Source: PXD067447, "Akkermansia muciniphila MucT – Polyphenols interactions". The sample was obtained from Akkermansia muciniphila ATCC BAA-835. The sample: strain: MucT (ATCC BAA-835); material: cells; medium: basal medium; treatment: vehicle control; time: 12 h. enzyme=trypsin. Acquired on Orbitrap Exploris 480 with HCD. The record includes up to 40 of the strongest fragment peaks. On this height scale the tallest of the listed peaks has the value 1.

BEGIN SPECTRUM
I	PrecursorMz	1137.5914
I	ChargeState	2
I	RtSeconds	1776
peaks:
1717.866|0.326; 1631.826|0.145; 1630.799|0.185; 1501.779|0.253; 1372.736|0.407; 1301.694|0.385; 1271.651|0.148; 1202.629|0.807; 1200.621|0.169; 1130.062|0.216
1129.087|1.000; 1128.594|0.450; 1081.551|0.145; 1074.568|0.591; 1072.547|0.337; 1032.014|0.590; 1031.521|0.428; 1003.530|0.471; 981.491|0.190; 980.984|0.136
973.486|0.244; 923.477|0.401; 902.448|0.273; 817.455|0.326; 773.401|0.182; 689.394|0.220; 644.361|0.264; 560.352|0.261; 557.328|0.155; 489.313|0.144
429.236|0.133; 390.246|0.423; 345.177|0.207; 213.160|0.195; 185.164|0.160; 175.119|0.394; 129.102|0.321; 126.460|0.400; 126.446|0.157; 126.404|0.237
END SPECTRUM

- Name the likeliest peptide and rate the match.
  1. IVTDKSEEAVQAWQEAVSKR, 99%

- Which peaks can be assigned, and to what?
  1129.087,precursor-NH3²⁺
1202.629,y10
1074.568,y9
1003.530,y8
1128.594,precursor-H2O²⁺
1031.521,y18²⁺
390.246,y3
1372.736,y12
923.477,y16²⁺
175.119,y1
1301.694,y11
1072.547,b10
1717.866,y15
817.455,y7
902.448,b8
644.361,b6
560.352,y5
1501.779,y13
973.486,b9
689.394,y6
345.177,internal-TDK
213.160,b2
981.491,y17²⁺+i
1630.799,y14
773.401,b7
1200.621,b11
185.164,a2
557.328,b5
1271.651,b12
489.313,y4
980.984,y17²⁺
429.236,b4

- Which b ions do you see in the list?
  b2, b4, b5, b6, b7, b8, b9, b10, b11 and b12.

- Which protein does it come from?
  Uncharacterized protein (Amuc_1704, B2UMG6), residues 256 to 275.

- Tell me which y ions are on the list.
  y1, y3, y4, y5, y6, y7, y8, y9, y10, y11, y12, y13, y14, y15, y16, y17 and y18.

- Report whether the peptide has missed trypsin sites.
  The number of missed sites is 2: after K5 and K19.